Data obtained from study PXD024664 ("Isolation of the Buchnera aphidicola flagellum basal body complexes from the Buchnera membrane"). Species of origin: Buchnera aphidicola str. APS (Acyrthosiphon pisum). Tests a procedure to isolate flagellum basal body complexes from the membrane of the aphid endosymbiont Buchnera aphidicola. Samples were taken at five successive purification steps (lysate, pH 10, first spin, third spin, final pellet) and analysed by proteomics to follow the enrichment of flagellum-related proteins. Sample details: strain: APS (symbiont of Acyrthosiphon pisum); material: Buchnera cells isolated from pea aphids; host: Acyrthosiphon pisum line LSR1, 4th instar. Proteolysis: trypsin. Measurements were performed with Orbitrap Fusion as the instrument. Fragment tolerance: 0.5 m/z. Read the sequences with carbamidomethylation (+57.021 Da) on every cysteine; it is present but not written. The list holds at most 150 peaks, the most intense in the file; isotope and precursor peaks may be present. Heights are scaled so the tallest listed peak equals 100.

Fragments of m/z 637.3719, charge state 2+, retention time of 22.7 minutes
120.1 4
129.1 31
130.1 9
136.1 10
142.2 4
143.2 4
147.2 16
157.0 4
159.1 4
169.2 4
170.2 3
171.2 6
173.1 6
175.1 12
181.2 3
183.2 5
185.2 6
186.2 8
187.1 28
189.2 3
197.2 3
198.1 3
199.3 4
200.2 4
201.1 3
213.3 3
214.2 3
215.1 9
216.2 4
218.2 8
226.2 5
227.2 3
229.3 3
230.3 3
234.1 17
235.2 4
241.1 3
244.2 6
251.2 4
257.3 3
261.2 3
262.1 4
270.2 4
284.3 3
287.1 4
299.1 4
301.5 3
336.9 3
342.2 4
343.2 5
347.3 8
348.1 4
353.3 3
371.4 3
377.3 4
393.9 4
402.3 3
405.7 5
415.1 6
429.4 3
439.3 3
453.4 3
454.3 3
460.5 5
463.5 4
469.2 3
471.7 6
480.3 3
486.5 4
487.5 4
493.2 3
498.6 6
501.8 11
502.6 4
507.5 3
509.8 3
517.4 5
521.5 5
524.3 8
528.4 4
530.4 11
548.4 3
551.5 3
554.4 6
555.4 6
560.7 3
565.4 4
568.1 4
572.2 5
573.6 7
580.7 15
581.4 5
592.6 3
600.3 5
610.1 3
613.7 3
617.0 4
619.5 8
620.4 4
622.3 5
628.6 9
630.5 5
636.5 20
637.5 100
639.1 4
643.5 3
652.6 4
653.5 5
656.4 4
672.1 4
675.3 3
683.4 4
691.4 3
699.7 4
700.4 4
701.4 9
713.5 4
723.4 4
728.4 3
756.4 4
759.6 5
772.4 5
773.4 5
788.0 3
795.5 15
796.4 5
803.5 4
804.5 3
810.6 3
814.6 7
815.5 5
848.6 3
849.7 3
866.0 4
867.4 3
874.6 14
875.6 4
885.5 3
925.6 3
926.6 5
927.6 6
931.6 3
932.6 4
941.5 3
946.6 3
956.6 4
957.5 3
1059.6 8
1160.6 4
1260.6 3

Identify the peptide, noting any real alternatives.
ITGKDADIILSK
Est. probability: 0.99
Also possible: nothing close

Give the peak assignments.
- 129.1: y1-H2O
- 187.1: a2
- 234.1: y2
- 147.2: y1
- 580.7: y11++
- 874.6: y8
- 530.4: y10++
- 501.8: y9++
- 701.4: b7
- 628.6: parent-H2O++
- 215.1: b2
- 347.3: y3
- 1059.6: y10
- 814.6: b8
- 244.2: a3
- 927.6: b9
- 759.6: y7
- 875.6: y8 M+1
- 1160.6: y11
- 197.2: b2-H2O

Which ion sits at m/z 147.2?
At m/z 147.2: y1, corresponding to the last residue (K), charge 1+.

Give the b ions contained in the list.
b2, b7, b8 and b9.

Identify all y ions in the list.
y1, y2, y3, y7, y8, y9, y10 and y11.